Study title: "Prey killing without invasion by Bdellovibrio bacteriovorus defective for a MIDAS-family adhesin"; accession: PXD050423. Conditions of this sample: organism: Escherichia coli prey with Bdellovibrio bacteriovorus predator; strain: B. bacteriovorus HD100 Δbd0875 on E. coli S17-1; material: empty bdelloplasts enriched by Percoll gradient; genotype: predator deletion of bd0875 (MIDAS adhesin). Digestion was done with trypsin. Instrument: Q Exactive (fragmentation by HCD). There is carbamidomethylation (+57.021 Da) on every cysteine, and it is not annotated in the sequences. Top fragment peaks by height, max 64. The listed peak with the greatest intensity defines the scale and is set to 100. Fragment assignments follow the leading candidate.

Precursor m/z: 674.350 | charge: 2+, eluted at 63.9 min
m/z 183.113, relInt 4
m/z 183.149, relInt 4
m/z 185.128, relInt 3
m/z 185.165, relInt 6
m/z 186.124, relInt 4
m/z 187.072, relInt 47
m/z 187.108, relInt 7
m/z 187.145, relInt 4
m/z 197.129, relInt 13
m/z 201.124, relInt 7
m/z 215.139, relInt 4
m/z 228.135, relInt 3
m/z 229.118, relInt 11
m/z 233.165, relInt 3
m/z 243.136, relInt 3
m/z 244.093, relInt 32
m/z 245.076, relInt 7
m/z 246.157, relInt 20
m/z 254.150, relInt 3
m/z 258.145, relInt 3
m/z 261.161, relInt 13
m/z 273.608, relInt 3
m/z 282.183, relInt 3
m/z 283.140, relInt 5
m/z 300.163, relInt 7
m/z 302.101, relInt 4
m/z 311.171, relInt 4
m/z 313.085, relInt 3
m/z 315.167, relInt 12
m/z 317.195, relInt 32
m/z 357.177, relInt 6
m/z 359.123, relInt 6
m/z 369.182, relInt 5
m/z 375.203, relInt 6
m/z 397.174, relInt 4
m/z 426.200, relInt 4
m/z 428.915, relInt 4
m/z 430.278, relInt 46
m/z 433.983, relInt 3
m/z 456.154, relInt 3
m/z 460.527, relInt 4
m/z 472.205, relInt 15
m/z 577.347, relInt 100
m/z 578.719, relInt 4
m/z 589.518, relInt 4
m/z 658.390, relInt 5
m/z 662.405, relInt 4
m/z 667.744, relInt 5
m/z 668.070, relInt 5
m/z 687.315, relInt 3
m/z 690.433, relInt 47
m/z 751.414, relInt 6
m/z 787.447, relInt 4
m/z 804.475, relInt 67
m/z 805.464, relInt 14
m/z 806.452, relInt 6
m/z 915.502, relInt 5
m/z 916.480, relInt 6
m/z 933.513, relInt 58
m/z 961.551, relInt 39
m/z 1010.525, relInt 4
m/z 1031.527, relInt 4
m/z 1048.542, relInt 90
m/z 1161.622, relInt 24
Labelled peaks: 246.157 [y_2], 317.195 [y_3], 430.278 [y_4], 577.347 [y_5], 690.433 [y_6], 804.475 [y_7], 933.513 [y_8], 1048.542 [y_9], 1161.622 [y_10], 187.072 [b_2], 300.163 [y_3-NH3], 787.447 [y_7-NH3], 915.502 [y_8-H2O], 916.480 [y_8-NH3], 1031.527 [y_9-NH3], 397.174 [b_4-H2O], 185.128 [internal-LA], 201.124 [internal-LD-CO], 215.139 [internal-EL-CO], 228.135 [internal-NL], 229.118 [internal-LD], 233.165 [internal-LF-CO], 243.136 [internal-EL], 244.093 [internal-EN], 245.076 [internal-DE], 261.161 [internal-LF], 357.177 [internal-ENL], 359.123 [internal-DEN], 375.203 [internal-NLF], 472.205 [internal-LDEN]
Ranking:
* GELDENLFLAAR (almost certain, 99%)
Modified residues: none | Matched intensity: 77% | Backbone bonds with an ion: 9 of 11 | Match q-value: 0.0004 | Neutral mass: 1346.685 Da | Order not fixed by the main ion series: G1-E2, A11-R12